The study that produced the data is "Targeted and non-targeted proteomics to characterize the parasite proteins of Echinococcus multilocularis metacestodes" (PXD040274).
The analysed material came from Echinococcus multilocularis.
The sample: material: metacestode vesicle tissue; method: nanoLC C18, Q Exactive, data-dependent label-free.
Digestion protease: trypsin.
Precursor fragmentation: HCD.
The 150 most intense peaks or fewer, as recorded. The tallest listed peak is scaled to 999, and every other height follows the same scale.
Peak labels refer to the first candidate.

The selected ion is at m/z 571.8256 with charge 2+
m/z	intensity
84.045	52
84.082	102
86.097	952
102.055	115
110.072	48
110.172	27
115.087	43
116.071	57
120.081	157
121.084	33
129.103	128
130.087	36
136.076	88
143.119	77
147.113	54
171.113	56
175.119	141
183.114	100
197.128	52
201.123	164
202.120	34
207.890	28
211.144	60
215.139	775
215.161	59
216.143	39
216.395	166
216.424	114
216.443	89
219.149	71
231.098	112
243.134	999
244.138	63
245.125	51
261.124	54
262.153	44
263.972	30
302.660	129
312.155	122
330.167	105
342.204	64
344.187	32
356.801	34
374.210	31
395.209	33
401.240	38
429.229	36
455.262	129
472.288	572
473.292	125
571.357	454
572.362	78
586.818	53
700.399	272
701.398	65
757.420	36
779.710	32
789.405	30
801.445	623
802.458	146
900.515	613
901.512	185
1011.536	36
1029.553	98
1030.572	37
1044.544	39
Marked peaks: [(175.12, "y1"), (262.15, "y2"), (472.29, "y4"), (700.40, "y6"), (801.45, "y7"), (900.52, "y8"), (1029.55, "y9"), (243.13, "b2"), (342.20, "b3"), (245.13, "y2-NH3"), (455.26, "y4-NH3"), (215.14, "a2"), (183.11, "int(VT-H2O)"), (197.13, "int(VP)"), (201.12, "int(VT)"), (211.14, "int(PI)"), (231.10, "int(TE)"), (312.16, "int(EVT-H2O)"), (330.17, "int(EVT)"), (84.05, "imm E-H2O"), (86.10, "imm L/I"), (102.06, "imm E"), (216.14, "a2 13C"), (244.14, "b2 13C"), (473.29, "y4 13C"), (701.40, "y6 13C"), (901.51, "y8 13C")]
Putative peptide: IEVTEVPISR 0.99
Theoretical neutral mass: 1141.6343 Da | Share of listed intensity explained: 70% | Taxon: Echinococcus multilocularis